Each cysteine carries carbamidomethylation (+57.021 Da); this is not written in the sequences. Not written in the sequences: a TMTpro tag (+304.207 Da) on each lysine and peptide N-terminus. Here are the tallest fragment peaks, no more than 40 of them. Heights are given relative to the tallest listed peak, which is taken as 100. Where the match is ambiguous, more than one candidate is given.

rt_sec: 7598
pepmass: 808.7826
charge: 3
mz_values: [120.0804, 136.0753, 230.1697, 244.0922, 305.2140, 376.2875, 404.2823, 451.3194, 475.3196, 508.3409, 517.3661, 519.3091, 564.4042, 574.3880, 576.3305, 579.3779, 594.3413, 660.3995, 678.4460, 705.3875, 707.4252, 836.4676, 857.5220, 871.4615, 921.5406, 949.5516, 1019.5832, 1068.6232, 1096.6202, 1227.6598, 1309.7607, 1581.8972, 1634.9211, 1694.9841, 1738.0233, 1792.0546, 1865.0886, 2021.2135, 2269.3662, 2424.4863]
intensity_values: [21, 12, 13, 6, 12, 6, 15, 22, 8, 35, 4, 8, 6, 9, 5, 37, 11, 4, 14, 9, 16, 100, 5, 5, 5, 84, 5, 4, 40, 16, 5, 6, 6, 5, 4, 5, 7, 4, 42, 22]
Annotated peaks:
- immonium F, 120.0804
- immonium Y, 136.0753
- NE internal, 244.0922
- intact tag, 305.2140
- y1, 451.3194
- y2, 508.3409
- b3-H2O, 576.3305
- y3, 579.3779
- b3, 594.3413
- y4, 678.4460
- b4, 707.4252
- b5, 836.4676
- b6, 949.5516
- a7, 1068.6232
- b7, 1096.6202
- b8, 1227.6598
Best match: TTSLELFMYLNEVAGK [high, 99%]
Modified residues: only the fixed ones; Chemical formula: C98[13C]14H180N20[15N]4O32S; Precursor error: -0.3 ppm; Bonds covered: 10 of 15; Protein: Argininosuccinate synthase (Ass1, P16460); Position in protein: 245-260; Organism: Mus musculus; Order taken from the database: T1-S3, Y9-E12

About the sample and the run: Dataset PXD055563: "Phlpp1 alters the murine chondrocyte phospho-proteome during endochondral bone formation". Biological source: Mus musculus. Experimental condition: material: chondrocytes; extract: total protein (unenriched); fraction: 05. The sample was digested using trypsin. Recorded on Orbitrap Fusion Lumos.